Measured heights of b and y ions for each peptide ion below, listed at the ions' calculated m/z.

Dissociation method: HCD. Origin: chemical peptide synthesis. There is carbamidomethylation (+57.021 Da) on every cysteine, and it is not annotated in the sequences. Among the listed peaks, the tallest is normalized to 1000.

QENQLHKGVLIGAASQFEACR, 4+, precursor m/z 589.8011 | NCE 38
175.119 : 270 "y1"
258.108 : 70 "b2"
335.150 : 150 "y2"
341.652 : 20 "y5 2+"
372.151 : 80 "b3"
406.187 : 670 "y3"
468.238 : 20 "b8 2+"
500.210 : 30 "b4"
517.773 : 30 "b9 2+"
535.229 : 730 "y4"
574.315 : 40 "b10 2+"
613.294 : 20 "b5"
659.367 : 20 "b12 2+"
682.298 : 1000 "y5"
694.886 : 30 "b13 2+"
730.404 : 20 "b14 2+"
743.380 : 30 "y20 3+"
750.353 : 70 "b6"
810.356 : 150 "y6"
878.448 : 20 "b7"
897.388 : 150 "y7"
935.469 : 30 "b8"
968.425 : 30 "y8"
1034.538 : 30 "b9"
1096.484 : 20 "y10"
1147.622 : 20 "b10"

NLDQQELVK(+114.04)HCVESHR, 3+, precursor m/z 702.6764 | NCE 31
175.119 : 120 "y1"
228.134 : 260 "b2"
312.178 : 20 "y2"
343.161 : 90 "b3"
399.210 : 100 "y3"
462.709 : 90 "y7 2+"
471.220 : 20 "b4"
528.253 : 90 "y4"
583.778 : 180 "y8 2+"
599.278 : 20 "b5"
627.321 : 100 "y5"
633.312 : 170 "y9 2+"
689.854 : 160 "y10 2+"
754.375 : 270 "y11 2+"
787.352 : 200 "y6"
818.405 : 240 "y12 2+"
882.434 : 210 "y13 2+"
924.410 : 250 "y7"
939.947 : 1000 "y14 2+"
996.489 : 40 "y15 2+"
1166.548 : 110 "y8"
1265.617 : 30 "y9"
1378.701 : 20 "y10"

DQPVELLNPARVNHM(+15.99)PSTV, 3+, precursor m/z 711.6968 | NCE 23
244.093 : 406 "b2"
341.146 : 21 "b3"
403.219 : 62 "y4"
440.214 : 21 "b4"
550.254 : 21 "y5"
569.257 : 10 "b5"
612.811 : 31 "y11 2+"
669.833 : 52 "y12 2+"
726.375 : 73 "y13 2+"
782.917 : 83 "y14 2+"
847.438 : 229 "y15 2+"
896.972 : 73 "y16 2+"
945.499 : 1000 "y17 2+"

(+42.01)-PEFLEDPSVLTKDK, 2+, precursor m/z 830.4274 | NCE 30
147.113 : 70 "y1"
262.140 : 80 "y2"
269.113 : 1000 "b2"
390.235 : 70 "y3"
416.182 : 980 "b3"
444.263 : 30 "y8 2+"
491.282 : 130 "y4"
529.266 : 290 "b4"
604.366 : 180 "y5"
622.840 : 60 "y11 2+"
658.308 : 80 "b5"
696.374 : 170 "y12 2+"
703.435 : 40 "y6"
790.467 : 60 "y7"
887.520 : 940 "y8"
1002.547 : 310 "y9"
1131.589 : 490 "y10"
1244.673 : 310 "y11"
1391.742 : 120 "y12"
1520.784 : 60 "y13"